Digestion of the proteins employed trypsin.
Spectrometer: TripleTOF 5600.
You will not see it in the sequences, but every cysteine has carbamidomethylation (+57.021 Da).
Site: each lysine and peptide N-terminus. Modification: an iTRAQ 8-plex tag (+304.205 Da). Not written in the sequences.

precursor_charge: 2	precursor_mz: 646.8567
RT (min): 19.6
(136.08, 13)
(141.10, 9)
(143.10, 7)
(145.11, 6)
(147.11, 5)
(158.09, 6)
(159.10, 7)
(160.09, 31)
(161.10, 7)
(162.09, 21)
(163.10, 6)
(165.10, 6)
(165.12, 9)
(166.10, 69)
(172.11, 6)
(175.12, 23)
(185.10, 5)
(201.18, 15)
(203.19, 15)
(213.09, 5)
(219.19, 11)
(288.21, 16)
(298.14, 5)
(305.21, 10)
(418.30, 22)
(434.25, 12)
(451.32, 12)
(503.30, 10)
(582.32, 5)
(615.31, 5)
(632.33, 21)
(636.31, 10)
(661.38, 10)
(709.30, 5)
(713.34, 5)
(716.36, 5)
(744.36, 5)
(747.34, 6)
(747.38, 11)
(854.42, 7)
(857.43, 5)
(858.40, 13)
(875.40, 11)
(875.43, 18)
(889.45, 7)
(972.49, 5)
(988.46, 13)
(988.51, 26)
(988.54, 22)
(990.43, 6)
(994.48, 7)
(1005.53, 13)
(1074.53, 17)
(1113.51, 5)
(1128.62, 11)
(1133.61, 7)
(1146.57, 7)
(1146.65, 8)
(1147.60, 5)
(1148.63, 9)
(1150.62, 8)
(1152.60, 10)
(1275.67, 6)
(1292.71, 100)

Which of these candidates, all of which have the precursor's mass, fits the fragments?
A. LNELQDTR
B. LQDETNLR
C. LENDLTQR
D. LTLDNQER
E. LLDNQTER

B, i.e. LQDETNLR. The matched b and y ions number 5 for A, 9 for B, 5 for C, 3 for D and 3 for E.

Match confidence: near certain
Marked peaks: y1-17 = 158.09, y1 = 175.12, y2 = 288.21, intact tag = 305.21, b1 = 418.30, y4 = 503.30, y5-17 = 615.31, y5 = 632.33, b3 = 661.38, y6 = 747.38, y7-18 = 857.43, y7-17 = 858.40, y7 = 875.43, b6-17 = 988.51, b6 = 1005.53, precursor = 1292.71